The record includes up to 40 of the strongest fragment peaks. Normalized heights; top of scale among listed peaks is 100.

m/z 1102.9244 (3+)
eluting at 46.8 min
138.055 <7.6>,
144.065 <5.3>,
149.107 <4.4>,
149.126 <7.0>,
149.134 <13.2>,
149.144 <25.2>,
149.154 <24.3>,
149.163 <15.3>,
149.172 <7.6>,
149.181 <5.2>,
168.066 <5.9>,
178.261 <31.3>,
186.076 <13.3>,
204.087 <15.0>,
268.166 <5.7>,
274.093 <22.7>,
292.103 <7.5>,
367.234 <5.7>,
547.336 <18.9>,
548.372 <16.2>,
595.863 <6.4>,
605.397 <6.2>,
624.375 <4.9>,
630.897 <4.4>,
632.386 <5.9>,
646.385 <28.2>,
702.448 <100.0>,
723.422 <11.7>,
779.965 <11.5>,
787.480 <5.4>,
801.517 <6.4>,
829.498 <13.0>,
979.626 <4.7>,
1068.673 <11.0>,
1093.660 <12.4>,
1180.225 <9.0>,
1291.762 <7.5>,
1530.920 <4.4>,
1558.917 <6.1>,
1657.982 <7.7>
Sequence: [TMTpro]-GK[TMTpro]ANNPT[Glycan:O-HexNAc1Hex1NeuAc2]PGLVPGPK[TMTpro] [strong]
Modifications: a TMTpro tag on the N-terminus, a TMTpro tag on K2, O-linked sugar of composition HexNAc1Hex1NeuAc2 on T7 and a TMTpro tag on K15; Molecular formula: C124[13C]21H239N25[15N]6O54; Precursor error: +2.4 ppm; From protein: Ecto-ADP-ribosyltransferase 3 (Art3, Q8R2G4); Protein positions: 325-339; Protein's organism: Mus musculus; Order taken from the database: G1-N4, P8-G9, P14-K15
Peaks accounted for: ox HexNAc fragment (138.055), ox HexNAc fragment (144.065), ox HexNAc-2H2O (168.066), ox HexNAc-H2O (186.076), ox HexNAc (204.087), int(PGL) (268.166), ox NeuAc-H2O (274.093), ox NeuAc (292.103), int(PGLV) (367.234), b5++ (547.336), y2 (548.372), b6++ (595.863), y3 (605.397), b7++ (646.385), y4 (702.448), b9++ (723.422), b10++ (779.965), y5 (801.517), b11++ (829.498), b4 (979.626), y8 (1068.673), b5 (1093.660), Y0++ (1180.225), b7 (1291.762), a10 (1530.920), b10 (1558.917), b11 (1657.982)

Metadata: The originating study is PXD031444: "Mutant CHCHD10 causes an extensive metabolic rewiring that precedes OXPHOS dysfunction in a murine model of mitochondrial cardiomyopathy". Sampled organism(s): Mus musculus. Sample conditions: material: heart. Enzymatic digestion was performed using trypsin. Acquired on Orbitrap Fusion Lumos with HCD.